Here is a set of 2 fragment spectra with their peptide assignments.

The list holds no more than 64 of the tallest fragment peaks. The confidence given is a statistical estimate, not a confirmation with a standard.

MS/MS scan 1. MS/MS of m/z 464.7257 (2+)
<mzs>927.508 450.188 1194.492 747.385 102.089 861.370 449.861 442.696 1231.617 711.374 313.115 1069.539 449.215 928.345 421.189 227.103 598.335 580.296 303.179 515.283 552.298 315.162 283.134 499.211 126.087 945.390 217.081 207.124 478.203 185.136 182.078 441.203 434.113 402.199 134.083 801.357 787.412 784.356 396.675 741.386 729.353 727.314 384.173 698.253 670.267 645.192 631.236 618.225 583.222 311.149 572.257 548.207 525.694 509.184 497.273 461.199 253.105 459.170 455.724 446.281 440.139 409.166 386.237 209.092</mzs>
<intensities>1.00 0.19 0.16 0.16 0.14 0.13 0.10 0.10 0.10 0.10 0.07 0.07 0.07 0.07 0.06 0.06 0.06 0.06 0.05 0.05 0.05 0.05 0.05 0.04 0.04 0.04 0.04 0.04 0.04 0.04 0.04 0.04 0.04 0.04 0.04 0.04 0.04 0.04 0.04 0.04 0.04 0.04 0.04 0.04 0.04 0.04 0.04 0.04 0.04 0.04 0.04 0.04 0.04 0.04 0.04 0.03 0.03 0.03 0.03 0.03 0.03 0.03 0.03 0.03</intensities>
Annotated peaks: 182.078 is y1; 313.115 is y2; 572.257 is y5; 515.283 is b6; 747.385 is b8; 497.273 is b6-H2O; 598.335 is b7-H2O; 729.353 is b8-H2O; 455.724 is precursor-H2O^2
Candidate: VLSGGTTMY 90%
Mods: none; Calculated monoisotopic mass: 927.4372 Da; Error: -0.3 ppm

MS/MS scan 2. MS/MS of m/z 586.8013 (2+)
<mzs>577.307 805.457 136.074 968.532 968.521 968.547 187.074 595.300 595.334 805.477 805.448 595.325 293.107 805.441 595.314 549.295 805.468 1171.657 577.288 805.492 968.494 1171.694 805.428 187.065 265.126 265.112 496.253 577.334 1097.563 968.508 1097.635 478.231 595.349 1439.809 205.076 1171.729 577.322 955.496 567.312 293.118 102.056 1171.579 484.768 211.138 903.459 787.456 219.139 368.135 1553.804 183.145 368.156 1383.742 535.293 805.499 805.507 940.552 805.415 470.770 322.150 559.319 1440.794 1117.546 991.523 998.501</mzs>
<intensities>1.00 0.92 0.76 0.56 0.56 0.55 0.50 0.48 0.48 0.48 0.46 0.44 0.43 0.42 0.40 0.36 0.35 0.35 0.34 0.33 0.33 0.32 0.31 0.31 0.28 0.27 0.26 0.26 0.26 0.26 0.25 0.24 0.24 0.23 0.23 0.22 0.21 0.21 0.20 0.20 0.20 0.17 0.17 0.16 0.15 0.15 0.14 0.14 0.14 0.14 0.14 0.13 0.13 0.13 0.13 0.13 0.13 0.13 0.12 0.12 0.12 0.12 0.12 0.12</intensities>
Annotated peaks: 205.076 is y2; 368.135 is y3; 496.253 is b5; 595.325 is b6; 805.457 is b8; 968.521 is b9; 484.768 is b9^2; 1097.563 is b10; 549.295 is b10^2; 187.074 is y2-H2O; 998.501 is y9-H2O; 478.231 is b5-H2O; 577.307 is b6-H2O; 787.456 is b8-H2O; 102.056 is Imm-E; 136.074 is Imm-Y
Candidate: GVTHTVPIYEG 90%
Mods: none; Calculated monoisotopic mass: 1171.5873 Da; Error: +0.6 ppm

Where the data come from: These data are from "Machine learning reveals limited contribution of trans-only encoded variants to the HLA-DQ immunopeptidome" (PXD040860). The analysed material came from Homo sapiens. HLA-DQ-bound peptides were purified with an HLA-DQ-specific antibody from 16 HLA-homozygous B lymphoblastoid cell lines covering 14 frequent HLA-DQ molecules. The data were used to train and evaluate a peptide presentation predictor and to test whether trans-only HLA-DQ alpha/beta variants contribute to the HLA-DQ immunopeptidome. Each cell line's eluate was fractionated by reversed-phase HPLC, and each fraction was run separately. The peptides under study were measured in the absence of a protease digestion step. The instrument in this experiment was TripleTOF 5600.